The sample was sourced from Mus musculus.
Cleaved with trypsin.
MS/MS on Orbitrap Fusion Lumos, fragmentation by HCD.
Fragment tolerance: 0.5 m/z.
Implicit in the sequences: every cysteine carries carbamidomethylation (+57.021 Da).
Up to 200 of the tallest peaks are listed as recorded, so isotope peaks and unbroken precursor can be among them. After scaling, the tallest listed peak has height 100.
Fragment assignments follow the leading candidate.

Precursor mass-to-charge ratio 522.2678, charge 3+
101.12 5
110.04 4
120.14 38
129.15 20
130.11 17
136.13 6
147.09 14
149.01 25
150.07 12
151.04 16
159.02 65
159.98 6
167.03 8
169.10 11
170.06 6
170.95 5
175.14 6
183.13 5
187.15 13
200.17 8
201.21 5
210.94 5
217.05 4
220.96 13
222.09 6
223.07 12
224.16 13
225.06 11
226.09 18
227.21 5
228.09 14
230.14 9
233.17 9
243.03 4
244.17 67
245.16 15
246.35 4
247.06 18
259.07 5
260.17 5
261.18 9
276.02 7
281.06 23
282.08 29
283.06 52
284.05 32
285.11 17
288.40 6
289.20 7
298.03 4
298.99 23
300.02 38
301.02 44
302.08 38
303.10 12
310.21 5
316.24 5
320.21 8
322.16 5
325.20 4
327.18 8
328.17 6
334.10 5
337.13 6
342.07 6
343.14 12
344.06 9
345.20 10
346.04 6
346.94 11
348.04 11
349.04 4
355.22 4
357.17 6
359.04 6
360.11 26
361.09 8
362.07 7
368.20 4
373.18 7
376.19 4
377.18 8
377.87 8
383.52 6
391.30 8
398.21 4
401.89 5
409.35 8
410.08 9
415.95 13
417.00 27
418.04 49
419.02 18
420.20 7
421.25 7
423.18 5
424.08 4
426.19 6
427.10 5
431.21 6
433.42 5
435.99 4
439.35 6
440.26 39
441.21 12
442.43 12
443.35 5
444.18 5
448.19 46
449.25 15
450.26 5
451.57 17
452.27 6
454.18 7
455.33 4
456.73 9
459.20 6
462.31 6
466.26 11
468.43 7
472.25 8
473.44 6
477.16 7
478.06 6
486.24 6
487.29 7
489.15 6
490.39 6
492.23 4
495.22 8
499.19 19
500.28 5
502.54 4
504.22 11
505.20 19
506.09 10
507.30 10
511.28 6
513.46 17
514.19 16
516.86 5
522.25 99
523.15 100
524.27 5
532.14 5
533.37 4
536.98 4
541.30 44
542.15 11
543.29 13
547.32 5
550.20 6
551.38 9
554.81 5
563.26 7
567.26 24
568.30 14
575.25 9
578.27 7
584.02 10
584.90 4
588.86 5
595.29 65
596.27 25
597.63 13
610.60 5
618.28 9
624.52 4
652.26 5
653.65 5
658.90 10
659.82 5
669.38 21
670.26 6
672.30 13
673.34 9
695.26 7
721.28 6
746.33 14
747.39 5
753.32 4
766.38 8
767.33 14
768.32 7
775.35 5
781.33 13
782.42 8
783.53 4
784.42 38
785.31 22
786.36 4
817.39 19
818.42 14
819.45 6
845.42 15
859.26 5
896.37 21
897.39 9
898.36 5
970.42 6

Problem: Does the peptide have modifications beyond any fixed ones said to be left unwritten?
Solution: No, nothing to report.

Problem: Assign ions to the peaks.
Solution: y1 +K (147.09), y2 +P (244.17), y3 +V (343.14), y4 +P (440.26), y5 +Q (568.30), y6 +T (669.38), y7 +D (784.42), y8 +W (970.42), b2 +RY (320.21), b3 +Q (448.19), b4 +F (595.29), b5 +W (781.33), b6 +D (896.37), b7^2+ +T (499.19), b8^2+ +Q (563.26), y3-H2O (325.20), b3-NH3 (431.21), b4-NH3 (578.27), a1 (129.15), imm. F (120.14), imm. Y (136.13), imm. W (159.02), y4 isotope (441.21), b3 isotope (449.25), b4 isotope (596.27), y6 isotope (670.26), b5 isotope (782.42), y7 isotope (785.31), b6 isotope (897.39)

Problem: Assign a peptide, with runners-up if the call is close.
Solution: RYQFWDTQPVPK - confident

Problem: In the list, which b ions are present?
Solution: b2, b3, b4, b5, b6, b7 and b8.

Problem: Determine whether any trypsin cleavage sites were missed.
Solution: The missed-cleavage count is 1, with no cut after R1.